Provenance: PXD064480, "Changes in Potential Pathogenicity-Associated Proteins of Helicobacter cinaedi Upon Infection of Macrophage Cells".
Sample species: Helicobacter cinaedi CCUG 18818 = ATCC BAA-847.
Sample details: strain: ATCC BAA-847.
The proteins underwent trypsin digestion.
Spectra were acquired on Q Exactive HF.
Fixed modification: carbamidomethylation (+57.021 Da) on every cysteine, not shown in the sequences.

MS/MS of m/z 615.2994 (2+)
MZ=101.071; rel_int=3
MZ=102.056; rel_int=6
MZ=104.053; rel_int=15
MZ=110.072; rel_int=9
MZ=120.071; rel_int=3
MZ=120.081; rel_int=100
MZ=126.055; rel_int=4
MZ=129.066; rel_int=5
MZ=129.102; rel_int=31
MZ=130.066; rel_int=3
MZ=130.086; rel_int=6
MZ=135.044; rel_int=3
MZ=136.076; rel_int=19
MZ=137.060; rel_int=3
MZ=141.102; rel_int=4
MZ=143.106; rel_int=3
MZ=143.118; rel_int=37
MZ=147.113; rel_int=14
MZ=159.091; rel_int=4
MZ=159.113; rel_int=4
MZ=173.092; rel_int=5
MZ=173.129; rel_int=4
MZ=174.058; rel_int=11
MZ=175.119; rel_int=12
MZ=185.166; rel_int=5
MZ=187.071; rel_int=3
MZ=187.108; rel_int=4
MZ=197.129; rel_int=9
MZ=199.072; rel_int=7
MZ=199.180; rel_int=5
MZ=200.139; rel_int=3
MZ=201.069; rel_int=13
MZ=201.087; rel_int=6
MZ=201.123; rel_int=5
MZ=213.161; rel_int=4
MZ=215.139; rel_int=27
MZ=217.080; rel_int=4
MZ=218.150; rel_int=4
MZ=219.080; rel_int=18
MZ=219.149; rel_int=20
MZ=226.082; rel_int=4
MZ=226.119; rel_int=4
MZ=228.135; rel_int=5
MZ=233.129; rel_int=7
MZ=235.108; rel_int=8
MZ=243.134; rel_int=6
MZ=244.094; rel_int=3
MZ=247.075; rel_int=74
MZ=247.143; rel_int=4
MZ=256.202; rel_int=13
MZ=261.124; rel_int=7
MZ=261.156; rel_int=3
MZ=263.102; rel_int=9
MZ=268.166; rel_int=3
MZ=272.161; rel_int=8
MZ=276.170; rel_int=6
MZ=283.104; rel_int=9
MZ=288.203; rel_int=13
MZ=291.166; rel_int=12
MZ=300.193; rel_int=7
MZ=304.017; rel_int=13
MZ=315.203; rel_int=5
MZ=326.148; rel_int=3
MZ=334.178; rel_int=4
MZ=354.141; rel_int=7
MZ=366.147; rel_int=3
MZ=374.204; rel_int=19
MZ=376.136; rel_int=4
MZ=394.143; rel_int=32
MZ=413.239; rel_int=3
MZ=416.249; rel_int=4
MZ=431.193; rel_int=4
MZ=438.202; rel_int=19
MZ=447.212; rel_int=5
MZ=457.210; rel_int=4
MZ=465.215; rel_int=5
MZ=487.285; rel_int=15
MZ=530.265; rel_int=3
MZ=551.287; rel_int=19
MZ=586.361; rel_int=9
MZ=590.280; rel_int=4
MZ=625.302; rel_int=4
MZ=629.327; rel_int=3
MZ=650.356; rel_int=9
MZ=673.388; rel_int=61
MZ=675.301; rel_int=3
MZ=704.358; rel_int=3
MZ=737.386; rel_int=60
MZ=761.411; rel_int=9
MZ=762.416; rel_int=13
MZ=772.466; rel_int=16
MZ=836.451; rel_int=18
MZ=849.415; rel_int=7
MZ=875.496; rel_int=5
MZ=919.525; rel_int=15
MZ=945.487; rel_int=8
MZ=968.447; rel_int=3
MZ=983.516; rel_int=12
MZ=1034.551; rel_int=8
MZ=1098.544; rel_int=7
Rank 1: MDFVSVIM[Oxidation]GSK
Estimated confidence: 0.99
PTMs: oxidation on M8
Calculated monoisotopic mass: 1228.5832 Da
Mass error: +0.9 ppm
Explained intensity: 53%
Protein: N5-carboxyaminoimidazole ribonucleotide mutase (purE, A0AAI8MLA5)
Protein positions: 1-11
Protein's organism: Helicobacter cinaedi
Observed mass: 1228.584 Da
Order not fixed by the main ion series: G9-S10
Fragment assignments:
ion	m/z
M immonium	104.053
F immonium	120.081
y1-H2O	129.102
y1-NH3	130.086
y1	147.113
a2	219.080
b2	247.075
y3	291.166
int SVI	300.193
int FVS	334.178
a3	366.147
y4-CH4SO	374.204
b3-H2O	376.136
b3	394.143
y4	438.202
y5-CH4SO	487.285
y5	551.287
y6	650.356
y7-CH4SO	673.388
y7	737.386
y8	836.451
y9-CH4SO	919.525
y9	983.516
y10-CH4SO	1034.551
y10	1098.544